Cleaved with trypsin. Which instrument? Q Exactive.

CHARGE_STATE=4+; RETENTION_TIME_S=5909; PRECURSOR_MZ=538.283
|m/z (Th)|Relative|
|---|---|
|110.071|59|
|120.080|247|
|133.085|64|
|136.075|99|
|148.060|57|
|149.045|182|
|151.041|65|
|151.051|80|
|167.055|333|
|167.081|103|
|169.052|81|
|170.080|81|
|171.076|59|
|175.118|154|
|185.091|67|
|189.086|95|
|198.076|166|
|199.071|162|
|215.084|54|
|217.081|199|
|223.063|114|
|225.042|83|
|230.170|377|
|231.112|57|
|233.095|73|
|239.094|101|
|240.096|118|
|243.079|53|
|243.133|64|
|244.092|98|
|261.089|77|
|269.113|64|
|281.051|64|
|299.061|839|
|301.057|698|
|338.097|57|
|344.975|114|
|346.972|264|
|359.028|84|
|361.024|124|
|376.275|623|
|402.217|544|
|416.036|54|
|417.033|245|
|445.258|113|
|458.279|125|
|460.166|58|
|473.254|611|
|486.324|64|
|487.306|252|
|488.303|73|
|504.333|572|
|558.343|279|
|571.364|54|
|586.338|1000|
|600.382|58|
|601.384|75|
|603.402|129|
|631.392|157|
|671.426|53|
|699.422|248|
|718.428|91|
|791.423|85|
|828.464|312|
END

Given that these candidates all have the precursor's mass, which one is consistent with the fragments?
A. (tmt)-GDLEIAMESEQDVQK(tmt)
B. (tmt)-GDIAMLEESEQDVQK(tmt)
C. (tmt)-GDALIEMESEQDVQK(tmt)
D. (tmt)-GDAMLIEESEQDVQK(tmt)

C - (tmt)-GDALIEMESEQDVQK(tmt). Ion types: b and y; matched: 6 for A, 6 for B, 9 for C and 6 for D.

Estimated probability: 99%
Peaks accounted for: y1+ 376.275, y2+ 504.333, y3+ 603.402, y4+ 718.428, b2+ 402.217, b3+ 473.254, b4+ 586.338, b5+ 699.422, b6+ 828.464, y2-H2O+ 486.324, y2-NH3+ 487.306, a3+ 445.258, a4+ 558.343, a5+ 671.426, int SEQD 460.166, cleaved tag 230.170